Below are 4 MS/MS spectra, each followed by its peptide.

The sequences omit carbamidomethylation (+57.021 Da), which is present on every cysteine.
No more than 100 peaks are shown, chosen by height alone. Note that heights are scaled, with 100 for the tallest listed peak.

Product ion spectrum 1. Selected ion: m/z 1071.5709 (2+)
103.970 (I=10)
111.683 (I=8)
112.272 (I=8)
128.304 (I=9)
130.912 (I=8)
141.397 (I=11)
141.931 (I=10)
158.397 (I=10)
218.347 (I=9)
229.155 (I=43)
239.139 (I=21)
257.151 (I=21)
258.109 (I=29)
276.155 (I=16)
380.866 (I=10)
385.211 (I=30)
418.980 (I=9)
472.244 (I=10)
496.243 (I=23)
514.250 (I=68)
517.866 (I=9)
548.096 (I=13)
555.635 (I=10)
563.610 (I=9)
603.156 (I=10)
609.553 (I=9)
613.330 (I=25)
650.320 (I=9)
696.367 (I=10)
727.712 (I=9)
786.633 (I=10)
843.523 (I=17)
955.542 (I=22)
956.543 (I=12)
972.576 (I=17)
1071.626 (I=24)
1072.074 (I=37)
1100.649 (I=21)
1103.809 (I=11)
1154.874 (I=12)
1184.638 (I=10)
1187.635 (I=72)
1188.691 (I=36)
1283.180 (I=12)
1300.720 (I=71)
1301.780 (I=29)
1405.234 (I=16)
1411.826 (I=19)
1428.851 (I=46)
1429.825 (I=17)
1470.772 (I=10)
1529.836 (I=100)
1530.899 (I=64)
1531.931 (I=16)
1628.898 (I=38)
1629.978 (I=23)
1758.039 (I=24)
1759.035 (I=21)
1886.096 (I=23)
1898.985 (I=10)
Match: [Acetyl]-TLQEVTQLSQEAQRIVEK [0.90]
Theoretical neutral mass: 2141.1328 Da
Peaks accounted for:
a2: 229.16
b2-H2O: 239.14
b2: 257.15
internal QE: 258.11
y2: 276.16
b3: 385.21
b4-H2O: 496.24
b4: 514.25
b5: 613.33
b6-H2O: 696.37
y10: 1187.64
y11: 1300.72
y13: 1529.84
y14: 1628.90

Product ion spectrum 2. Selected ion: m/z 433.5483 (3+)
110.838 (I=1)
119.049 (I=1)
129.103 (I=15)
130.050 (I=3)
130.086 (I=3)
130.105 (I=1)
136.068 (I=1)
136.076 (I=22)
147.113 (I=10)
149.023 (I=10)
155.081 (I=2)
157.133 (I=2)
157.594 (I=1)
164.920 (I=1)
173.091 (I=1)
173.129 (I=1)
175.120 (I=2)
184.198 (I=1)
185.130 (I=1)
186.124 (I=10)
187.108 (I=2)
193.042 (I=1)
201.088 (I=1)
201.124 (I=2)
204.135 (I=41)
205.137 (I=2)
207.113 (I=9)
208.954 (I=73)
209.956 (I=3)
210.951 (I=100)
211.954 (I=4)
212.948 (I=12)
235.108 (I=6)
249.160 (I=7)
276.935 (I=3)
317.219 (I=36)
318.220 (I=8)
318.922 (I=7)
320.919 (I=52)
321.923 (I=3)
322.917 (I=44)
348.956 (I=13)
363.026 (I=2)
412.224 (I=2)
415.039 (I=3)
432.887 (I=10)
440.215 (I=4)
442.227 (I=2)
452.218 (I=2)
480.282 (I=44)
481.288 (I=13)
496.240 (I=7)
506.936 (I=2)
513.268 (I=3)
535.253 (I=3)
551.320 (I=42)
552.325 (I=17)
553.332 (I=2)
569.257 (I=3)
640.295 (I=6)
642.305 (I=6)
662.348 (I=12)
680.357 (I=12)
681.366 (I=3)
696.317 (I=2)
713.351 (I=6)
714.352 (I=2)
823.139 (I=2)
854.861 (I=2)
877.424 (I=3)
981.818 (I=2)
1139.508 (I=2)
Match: [Acetyl]-M[Oxidation]KETAEAYLGK [0.99]
Theoretical neutral mass: 1297.6224 Da
Peaks accounted for:
y1-H2O: 129.10
y1-NH3: 130.09
y1-H2O M+1: 130.11
immonium Y: 136.08
y1: 147.11
y2-H2O: 186.12
y2-NH3: 187.11
y2: 204.14
y2 M+1: 205.14
y3: 317.22
y3 M+1: 318.22
y4: 480.28
y4 M+1: 481.29
y5: 551.32
y5 M+1: 552.33
y5 M+2: 553.33
y6-H2O: 662.35
y6: 680.36
y6 M+1: 681.37

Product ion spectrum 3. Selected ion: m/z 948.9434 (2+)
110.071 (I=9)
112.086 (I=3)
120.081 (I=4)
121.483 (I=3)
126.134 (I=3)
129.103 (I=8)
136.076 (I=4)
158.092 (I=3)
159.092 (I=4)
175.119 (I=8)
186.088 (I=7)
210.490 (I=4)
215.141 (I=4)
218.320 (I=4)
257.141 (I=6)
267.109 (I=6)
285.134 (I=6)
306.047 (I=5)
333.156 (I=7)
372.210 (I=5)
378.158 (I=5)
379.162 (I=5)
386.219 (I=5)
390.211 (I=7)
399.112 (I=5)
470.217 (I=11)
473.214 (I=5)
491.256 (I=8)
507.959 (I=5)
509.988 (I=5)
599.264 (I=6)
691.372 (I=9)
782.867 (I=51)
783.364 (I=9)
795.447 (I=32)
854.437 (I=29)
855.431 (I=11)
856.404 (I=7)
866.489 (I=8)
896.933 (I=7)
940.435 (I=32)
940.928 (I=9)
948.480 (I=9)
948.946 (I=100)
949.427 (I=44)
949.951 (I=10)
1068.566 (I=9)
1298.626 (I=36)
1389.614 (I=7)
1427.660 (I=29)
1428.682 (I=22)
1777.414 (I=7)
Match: NAFHEN[Deamidated]DTIYSLTSAGR [0.99]
Theoretical neutral mass: 1895.8650 Da
Peaks accounted for:
immonium H: 110.07
immonium R-NH3: 112.09
immonium F: 120.08
immonium Y: 136.08
a2: 158.09
y1: 175.12
b2: 186.09
internal TI: 215.14
internal FH-CO: 257.14
internal HE: 267.11
internal FH: 285.13
b3: 333.16
y4: 390.21
b4: 470.22
y5: 491.26
b5: 599.26
y7: 691.37
y14²⁺: 782.87
y14²⁺ M+1: 783.36
y8: 854.44
y15²⁺: 856.40
precursor-NH3²⁺: 940.44
precursor-NH3²⁺ M+1: 940.93
precursor²⁺: 948.95
y10: 1068.57
y12: 1298.63
b12-NH3: 1389.61
y13: 1427.66

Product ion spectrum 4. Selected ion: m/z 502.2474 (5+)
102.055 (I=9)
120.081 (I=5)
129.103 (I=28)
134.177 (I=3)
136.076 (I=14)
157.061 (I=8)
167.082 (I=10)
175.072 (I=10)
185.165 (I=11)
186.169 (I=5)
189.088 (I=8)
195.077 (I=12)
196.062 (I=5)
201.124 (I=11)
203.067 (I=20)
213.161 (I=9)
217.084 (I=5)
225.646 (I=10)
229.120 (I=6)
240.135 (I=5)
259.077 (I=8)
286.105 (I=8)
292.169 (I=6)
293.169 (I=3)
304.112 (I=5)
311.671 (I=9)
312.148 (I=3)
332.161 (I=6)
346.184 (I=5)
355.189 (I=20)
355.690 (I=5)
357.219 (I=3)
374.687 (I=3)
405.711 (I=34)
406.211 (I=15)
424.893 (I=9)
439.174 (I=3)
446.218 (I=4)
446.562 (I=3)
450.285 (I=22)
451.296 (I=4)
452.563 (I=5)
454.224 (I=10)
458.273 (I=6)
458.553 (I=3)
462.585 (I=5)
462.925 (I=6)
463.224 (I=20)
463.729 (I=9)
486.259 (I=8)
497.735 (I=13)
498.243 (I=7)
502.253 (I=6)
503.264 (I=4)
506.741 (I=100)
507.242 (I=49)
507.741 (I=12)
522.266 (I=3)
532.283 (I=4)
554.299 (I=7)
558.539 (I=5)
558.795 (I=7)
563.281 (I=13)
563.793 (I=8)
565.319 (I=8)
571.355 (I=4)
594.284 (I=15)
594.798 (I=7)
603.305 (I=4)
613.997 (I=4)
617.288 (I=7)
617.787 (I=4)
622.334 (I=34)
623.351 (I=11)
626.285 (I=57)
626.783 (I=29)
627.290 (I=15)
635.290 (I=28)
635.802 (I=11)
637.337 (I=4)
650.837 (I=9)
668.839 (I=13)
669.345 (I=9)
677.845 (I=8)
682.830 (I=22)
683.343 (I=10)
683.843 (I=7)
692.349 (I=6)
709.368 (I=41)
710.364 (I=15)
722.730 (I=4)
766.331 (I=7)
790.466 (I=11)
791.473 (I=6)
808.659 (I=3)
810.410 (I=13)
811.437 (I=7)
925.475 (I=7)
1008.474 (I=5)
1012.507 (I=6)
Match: EM[Oxidation]YKTDLEKDIISDTSGDFRK [0.90]
Theoretical neutral mass: 2506.1897 Da
Peaks accounted for:
a1: 102.06
immonium F: 120.08
y1-H2O: 129.10
immonium Y: 136.08
internal SD-CO: 175.07
internal TS: 189.09
internal IS: 201.12
internal SD: 203.07
internal TD: 217.08
y3²⁺: 225.65
internal DL: 229.12
b2-H2O: 259.08
internal YK: 292.17
y5²⁺: 311.67
y6-H2O²⁺: 346.18
y6²⁺: 355.19
y6²⁺ M+1: 355.69
y7²⁺: 405.71
y7²⁺ M+1: 406.21
y3: 450.29
y8-H2O²⁺: 454.22
y8²⁺: 463.22
y8²⁺ M+1: 463.73
internal DLEK: 486.26
y9-H2O²⁺: 497.74
y9²⁺: 506.74
y9²⁺ M+1: 507.24
y9²⁺ M+2: 507.74
y10²⁺: 563.28
y5: 622.33
b10-H2O²⁺: 626.29
b10-H2O²⁺ M+1: 626.78
b10-H2O²⁺ M+2: 627.29
b10²⁺: 635.29
b11-H2O²⁺: 682.83
y6: 709.37
y7: 810.41

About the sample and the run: Sample from Homo sapiens. The protein sample was treated with trypsin for digestion. Fragmentation type: HCD.